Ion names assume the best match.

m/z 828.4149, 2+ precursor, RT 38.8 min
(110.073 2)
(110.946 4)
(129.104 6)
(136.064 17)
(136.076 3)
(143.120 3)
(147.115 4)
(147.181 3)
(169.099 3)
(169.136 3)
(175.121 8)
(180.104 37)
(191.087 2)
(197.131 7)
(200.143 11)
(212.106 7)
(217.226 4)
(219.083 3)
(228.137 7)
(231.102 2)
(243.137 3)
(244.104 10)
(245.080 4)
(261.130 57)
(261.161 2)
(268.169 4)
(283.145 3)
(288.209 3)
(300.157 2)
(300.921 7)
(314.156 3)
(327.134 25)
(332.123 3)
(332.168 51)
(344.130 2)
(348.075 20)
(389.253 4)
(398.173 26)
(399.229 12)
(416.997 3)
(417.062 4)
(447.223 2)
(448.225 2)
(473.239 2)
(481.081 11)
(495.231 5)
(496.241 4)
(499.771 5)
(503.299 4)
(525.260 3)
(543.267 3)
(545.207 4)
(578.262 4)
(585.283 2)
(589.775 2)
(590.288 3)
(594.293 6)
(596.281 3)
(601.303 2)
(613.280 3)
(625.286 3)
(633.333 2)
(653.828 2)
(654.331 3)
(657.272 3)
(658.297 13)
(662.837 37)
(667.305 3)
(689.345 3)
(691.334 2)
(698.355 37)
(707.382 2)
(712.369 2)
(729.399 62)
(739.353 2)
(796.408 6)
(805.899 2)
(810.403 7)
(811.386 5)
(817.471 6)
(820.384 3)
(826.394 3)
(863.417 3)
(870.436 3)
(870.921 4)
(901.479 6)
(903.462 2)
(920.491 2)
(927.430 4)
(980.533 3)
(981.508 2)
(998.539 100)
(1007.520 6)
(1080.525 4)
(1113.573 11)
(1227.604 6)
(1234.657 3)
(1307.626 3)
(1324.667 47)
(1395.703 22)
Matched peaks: y1 +R at 175.12; y2 +L at 288.21; y3 +T at 389.25; y4 +N at 503.30; y6 +PE at 729.40; y8 +AT at 901.48; y9 +P at 998.54; y9++ at 499.77; y10 +D at 1113.57; y11 +N at 1227.60; y12 +P at 1324.67; y12++ at 662.84; y13 +A at 1395.70; y13++ at 698.36; b2 +IM[Oxidation] at 261.13; b3 +A at 332.17; b5 +PN at 543.27; b6 +D at 658.30; b8 +PA at 826.39; b9 +T at 927.43; y6-NH3 at 712.37; y9-H2O at 980.53; y9-NH3 at 981.51; y12-H2O++ at 653.83; y13-H2O++ at 689.35; b2-CH4SO at 197.13; b3-CH4SO at 268.17; b3-H2O at 314.16; b5-H2O at 525.26; b6-CH4SO at 594.29; internal-AP at 169.10; internal-M[Oxidation]A-CO at 191.09; internal-PN at 212.11; internal-M[Oxidation]A at 219.08; internal-APN at 283.15; internal-PND at 327.13; internal-APND at 398.17; y12-H2O++ isotope at 654.33
Matches:
1. IM[Oxidation]APNDPATPENTLR 0.99
Mods: oxidation on M2
Theoretical neutral mass: 1654.7985 Da
Matched intensity: 66%
Bonds covered: 12 of 14
Observed mass: 1654.815 Da

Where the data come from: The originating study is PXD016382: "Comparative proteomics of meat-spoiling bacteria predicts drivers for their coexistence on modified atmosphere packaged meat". Enzyme: trypsin. Measured on Q Exactive HF-X (HCD).